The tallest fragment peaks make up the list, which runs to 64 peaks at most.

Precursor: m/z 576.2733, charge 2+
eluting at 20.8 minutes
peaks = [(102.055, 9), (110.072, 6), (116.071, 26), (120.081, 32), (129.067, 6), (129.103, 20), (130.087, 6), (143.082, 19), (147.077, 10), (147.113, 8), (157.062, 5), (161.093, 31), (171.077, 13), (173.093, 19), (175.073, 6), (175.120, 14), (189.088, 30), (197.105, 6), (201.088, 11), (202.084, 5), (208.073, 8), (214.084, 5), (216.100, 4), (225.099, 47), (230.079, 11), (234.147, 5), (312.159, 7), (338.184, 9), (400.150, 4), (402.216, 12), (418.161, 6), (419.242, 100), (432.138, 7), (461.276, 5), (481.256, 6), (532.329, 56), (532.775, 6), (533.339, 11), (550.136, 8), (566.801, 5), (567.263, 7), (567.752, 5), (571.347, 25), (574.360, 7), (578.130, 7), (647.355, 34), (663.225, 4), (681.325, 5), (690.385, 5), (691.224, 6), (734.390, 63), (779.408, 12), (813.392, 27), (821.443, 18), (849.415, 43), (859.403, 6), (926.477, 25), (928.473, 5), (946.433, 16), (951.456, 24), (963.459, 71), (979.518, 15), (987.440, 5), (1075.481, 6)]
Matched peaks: y1 175.120, y3 419.242, y4 532.329, y5 647.355, y6 734.390, y7 849.415, y8 963.459, b2 189.088, b4 418.161, y3-NH3 402.216, y8-NH3 946.433, b2-H2O 171.077, b4-H2O 400.150, a2 161.093, parent-H2O++ 567.263, internal-ND-CO 202.084, internal-TN 216.100, internal-ND 230.079, internal-NDSD 432.138, Imm-F 120.081
Likeliest peptide: STNDSDIPFR (0.99)
PTMs: none
Theoretical neutral mass: 1150.5255 Da
Mass error: +5.7 ppm
Explained intensity: 54%
Bond coverage: 7 of 9
Measured neutral mass: 1150.532 Da
Cleavage: one end was not made by the enzyme
Order taken from the database: S1-T2, P8-F9

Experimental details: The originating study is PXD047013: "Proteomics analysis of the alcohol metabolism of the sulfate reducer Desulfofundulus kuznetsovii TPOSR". The material is from Desulfofundulus sp. TPOSR. Experimental condition: strain: TPOSR (DSM 110707); genome: GCF_011393055.1; material: cells; treatment: methanol (20 mM) as electron donor; time: mid-exponential phase. The protease here was trypsin. Mass spectrometer Orbitrap Exploris 480, fragmentation HCD.